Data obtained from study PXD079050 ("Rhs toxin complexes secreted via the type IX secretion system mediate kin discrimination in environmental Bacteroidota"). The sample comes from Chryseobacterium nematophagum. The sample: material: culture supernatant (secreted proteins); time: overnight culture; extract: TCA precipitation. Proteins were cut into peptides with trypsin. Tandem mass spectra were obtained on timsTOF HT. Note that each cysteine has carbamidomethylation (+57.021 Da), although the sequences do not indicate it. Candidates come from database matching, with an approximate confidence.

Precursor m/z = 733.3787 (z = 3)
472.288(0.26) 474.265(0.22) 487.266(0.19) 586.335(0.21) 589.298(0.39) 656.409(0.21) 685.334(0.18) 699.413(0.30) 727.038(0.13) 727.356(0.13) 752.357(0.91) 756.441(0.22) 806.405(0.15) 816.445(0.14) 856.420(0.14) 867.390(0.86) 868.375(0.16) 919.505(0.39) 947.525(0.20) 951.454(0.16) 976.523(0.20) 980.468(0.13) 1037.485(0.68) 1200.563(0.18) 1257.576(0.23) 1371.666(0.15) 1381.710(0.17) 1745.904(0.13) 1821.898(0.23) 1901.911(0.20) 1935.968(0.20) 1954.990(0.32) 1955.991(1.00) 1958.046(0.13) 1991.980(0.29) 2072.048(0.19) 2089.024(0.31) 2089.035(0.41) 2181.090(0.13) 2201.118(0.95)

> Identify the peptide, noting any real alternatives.
1. EIPNKFVLGYGLDYDELGR, 0.99

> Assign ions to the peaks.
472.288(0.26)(?) 474.265(0.22)(y4) 487.266(0.19)(internal PNKF) 586.335(0.21)(internal PNKFV) 589.298(0.39)(y5) 656.409(0.21)(?) 685.334(0.18)(?) 699.413(0.30)(?) 727.038(0.13)(?) 727.356(0.13)(?) 752.357(0.91)(y6) 756.441(0.22)(?) 806.405(0.15)(?) 816.445(0.14)(?) 856.420(0.14)(?) 867.390(0.86)(y7) 868.375(0.16)(?) 919.505(0.39)(?) 947.525(0.20)(?) 951.454(0.16)(?) 976.523(0.20)(?) 980.468(0.13)(y8) 1037.485(0.68)(y9) 1200.563(0.18)(y10) 1257.576(0.23)(y11) 1371.666(0.15)(?) 1381.710(0.17)(?) 1745.904(0.13)(?) 1821.898(0.23)(?) 1901.911(0.20)(?) 1935.968(0.20)(?) 1954.990(0.32)(?) 1955.991(1.00)(y17) 1958.046(0.13)(?) 1991.980(0.29)(?) 2072.048(0.19)(?) 2089.024(0.31)(?) 2089.035(0.41)(?) 2181.090(0.13)(?) 2201.118(0.95)(?)

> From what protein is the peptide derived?
Hypoxanthine phosphoribosyltransferase (D1631_14705, A0A3M7LBB7), residues 151 to 169.